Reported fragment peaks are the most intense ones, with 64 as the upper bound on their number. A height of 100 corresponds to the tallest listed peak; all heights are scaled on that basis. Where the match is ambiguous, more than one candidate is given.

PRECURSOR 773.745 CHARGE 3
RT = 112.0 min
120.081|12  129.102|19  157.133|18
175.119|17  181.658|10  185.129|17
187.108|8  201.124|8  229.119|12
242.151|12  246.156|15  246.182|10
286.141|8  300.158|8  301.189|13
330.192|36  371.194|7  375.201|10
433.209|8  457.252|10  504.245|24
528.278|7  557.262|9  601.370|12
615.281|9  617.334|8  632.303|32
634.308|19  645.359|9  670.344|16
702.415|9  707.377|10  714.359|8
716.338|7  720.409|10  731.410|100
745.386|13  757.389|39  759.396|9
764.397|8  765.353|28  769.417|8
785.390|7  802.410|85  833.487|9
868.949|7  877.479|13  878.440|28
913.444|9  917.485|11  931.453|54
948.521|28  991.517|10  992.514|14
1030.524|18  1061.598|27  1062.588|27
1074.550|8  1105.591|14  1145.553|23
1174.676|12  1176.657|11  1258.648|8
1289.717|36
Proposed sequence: LALDAVHLDILDVEGLQEEAR, probability 99%
Elemental formula: C101H167N27O35
Source protein: Citrate lyase subunit beta-like protein (citE, P9WPE1)
Protein positions: 176-196
Organism: Mycobacterium tuberculosis
Precursor neutral mass: 2318.213 Da
Residues the ladder does not order: L1-A2, L3-V6
Ion assignments:
| m/z | ion |
|---|---|
| 802.41 | y7 |
| 931.45 | y8 |
| 1289.72 | b12 |
| 632.30 | y5 |
| 948.52 | b9 |
| 1061.60 | b10 |
| 504.25 | y4 |
| 1145.55 | y10 |
| 1030.52 | y9 |
| 157.13 | a2 |
| 175.12 | y1 |
| 185.13 | b2 |
| 246.16 | y2 |
| 745.39 | y6 |
| 1174.68 | b11 |
| 242.15 | internal LQ |
| 229.12 | internal LD |
| 720.41 | b7 |
| 375.20 | y3 |
| 833.49 | b8 |
| 913.44 | y8-H2O |
| 645.36 | b12^2+ |
| 615.28 | y5-NH3 |
| 201.12 | internal LD-CO |
| 300.16 | internal ALD |
| 1258.65 | y11 |
| 371.19 | internal LQE |
| 785.39 | y7-NH3 |
| 868.95 | y15^2+ |
Probably co-isolated: GVEFIAINTDAQALLMSDADVK, 3+, precursor 774.40. Ions: y2 246.18, b3 286.14, b4 433.21, b6 617.33, y6 634.31, y7 765.35, y9 991.52

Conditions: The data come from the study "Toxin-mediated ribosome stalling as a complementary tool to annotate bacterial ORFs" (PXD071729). Organism: Mycobacterium tuberculosis H37Rv. The enzyme used for digestion was trypsin. Run on Orbitrap Eclipse.